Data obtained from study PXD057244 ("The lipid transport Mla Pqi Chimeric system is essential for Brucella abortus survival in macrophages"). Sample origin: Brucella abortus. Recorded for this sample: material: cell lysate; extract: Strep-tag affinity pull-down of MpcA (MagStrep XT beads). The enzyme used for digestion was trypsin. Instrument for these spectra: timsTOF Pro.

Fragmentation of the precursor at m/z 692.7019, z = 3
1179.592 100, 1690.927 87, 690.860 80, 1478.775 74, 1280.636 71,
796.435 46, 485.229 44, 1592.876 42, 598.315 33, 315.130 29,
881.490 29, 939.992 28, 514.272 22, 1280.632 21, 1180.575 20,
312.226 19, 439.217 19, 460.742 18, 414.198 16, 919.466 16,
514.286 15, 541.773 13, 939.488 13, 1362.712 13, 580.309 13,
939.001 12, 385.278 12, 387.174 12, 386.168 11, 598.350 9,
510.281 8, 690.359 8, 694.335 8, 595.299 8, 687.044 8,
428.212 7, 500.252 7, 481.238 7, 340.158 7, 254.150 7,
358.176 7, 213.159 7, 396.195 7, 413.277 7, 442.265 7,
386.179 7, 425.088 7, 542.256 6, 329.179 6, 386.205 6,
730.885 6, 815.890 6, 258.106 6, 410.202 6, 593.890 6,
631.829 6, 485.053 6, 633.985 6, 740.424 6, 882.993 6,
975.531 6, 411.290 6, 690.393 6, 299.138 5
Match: AGADAVLVVTPYYNKPNQR (prob. 0.99)
Modifications: none; Molecular formula: C93H146N26O28; Precursor error: +1.9 ppm; Explained intensity: 51%; Cleavages seen: 10 of 18; Protein's organism: Brucella abortus; Order not shown by the fragments: A1-A3, Y12-K15, P16-R19
What each peak is:
- int. VL, 213.159
- int. VLV, 312.226
- b4, 315.130
- b5, 386.168
- int. LVVT, 413.277
- y4, 514.272
- y8²⁺, 541.773
- b7-H2O, 580.309
- b7, 598.315
- y11²⁺, 690.359
- y12-H2O²⁺, 730.885
- y13²⁺, 796.435
- y15²⁺, 881.490
- y16²⁺, 939.001
- y9, 1179.592
- y10, 1280.636
- y12, 1478.775
- y14, 1690.927